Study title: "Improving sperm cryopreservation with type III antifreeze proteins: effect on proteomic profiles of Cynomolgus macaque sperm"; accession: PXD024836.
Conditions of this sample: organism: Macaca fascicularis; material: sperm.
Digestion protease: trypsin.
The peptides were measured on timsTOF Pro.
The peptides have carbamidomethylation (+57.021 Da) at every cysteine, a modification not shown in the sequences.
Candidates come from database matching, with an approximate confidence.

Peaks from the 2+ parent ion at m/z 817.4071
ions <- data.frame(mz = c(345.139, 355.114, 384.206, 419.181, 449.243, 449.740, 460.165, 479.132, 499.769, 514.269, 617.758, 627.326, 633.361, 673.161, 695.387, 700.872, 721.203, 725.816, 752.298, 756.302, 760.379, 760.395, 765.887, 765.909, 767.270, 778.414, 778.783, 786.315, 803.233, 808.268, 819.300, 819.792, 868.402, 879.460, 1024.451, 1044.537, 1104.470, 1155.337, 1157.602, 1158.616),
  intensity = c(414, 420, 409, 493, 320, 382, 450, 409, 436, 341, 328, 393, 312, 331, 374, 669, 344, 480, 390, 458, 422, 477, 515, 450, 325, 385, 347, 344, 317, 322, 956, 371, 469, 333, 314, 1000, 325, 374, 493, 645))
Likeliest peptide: VFHLPTTTFIGGQES
Conf.: low
Annotated peaks:
345.139 y3-H2O
384.206 b3
449.243 b8²⁺
460.165 y5-NH3
627.326 b12-H2O²⁺
695.387 b6
778.414 b7-H2O
879.460 b8-H2O
1044.537 b9